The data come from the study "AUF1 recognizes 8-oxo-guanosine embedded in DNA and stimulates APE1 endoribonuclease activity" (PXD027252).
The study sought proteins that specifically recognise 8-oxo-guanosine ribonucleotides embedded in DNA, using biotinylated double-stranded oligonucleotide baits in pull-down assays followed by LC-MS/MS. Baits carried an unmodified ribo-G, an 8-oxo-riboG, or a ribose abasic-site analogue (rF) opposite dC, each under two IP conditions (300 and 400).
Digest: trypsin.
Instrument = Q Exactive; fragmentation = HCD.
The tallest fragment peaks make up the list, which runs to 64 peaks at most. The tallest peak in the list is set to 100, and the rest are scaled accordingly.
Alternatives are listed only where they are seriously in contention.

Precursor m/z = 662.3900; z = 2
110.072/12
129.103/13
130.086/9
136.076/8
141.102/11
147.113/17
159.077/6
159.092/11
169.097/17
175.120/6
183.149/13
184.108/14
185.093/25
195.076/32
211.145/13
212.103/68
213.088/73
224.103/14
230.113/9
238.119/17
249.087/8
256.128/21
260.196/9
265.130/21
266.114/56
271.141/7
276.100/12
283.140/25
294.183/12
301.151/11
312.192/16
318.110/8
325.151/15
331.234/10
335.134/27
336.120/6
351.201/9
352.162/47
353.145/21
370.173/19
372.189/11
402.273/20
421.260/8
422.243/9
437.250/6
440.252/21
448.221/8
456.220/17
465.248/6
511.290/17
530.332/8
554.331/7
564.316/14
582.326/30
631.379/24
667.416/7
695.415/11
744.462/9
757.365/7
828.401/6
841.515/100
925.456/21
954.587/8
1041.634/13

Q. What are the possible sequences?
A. NPASLPLTQAALK
ID confidence: near certain
Could also be: none

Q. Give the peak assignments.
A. y1-H2O = 129.10, y1-NH3 = 130.09, int. PA-CO = 141.10, y1 = 147.11, int. AS = 159.08, int. PA = 169.10, int. LP-CO = 183.15, a2 = 184.11, b2-NH3 = 195.08, int. LP = 211.15, b2 = 212.10, int. TQ = 230.11, int. PAS-H2O = 238.12, int. PAS = 256.13, y2 = 260.20, b3-H2O = 265.13, b3-NH3 = 266.11, int. QAA = 271.14, b3 = 283.14, int. PLT-H2O = 294.18, int. TQA = 301.15, int. PLT = 312.19, y3 = 331.23, b4-H2O = 352.16, b4-NH3 = 353.15, b4 = 370.17, int. TQAA = 372.19, y4 = 402.27, y8++ = 421.26, int. PLTQ = 440.25, b5-H2O = 465.25, int. PLTQA = 511.29, y5 = 530.33, int. PLTQAA = 582.33, y6 = 631.38, y7 = 744.46, y8 = 841.52, y10 = 1041.63

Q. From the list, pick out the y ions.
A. y1, y2, y3, y4, y5, y6, y7, y8 and y10.

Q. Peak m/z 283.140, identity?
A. At m/z 283.140 the ion is b3, which denotes the first 3 residues (NPA), charge 1+.

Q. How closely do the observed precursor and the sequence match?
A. Error +7.3 ppm vs. calculated m/z 662.3852.